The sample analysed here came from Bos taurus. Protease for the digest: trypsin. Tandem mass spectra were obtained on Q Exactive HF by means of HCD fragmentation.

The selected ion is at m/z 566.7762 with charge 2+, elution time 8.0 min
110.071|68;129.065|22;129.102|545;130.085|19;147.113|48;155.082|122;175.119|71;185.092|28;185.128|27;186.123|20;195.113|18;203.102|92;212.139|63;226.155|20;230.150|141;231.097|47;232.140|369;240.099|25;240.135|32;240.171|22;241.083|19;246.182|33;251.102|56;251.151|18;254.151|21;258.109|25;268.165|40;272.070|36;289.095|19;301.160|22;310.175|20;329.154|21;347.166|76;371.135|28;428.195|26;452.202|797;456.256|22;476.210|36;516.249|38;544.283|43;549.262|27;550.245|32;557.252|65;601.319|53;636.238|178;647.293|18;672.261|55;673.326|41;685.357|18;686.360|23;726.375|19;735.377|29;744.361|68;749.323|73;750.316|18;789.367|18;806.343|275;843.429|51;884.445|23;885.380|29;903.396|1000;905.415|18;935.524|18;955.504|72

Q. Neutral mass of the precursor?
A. 1131.538 Da, found by subtracting 1.00728 from the m/z and multiplying the difference by 2.

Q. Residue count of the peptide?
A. The peptide has 10 residues.

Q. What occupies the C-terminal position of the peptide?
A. Residue: arginine (R).

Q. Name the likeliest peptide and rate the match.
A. TKPGIC[+57.0215]EN[+0.9840]GR [firm, 99%]

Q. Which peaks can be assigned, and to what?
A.
155.082	internal PG
175.119	y1
212.139	b2-H2O
226.155	internal KP
230.150	b2
232.140	y2
268.165	internal PGI
310.175	b3-NH3
329.154	y3-H2O
347.166	y3
428.195	internal PGIC[+57.0215]
452.202	y8 2+
476.210	y4
516.249	y9 2+
636.238	y5
672.261	internal PGIC[+57.0215]EN[+0.9840]
749.323	y6
806.343	y7
885.380	y8-H2O
903.396	y8

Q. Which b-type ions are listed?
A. b2.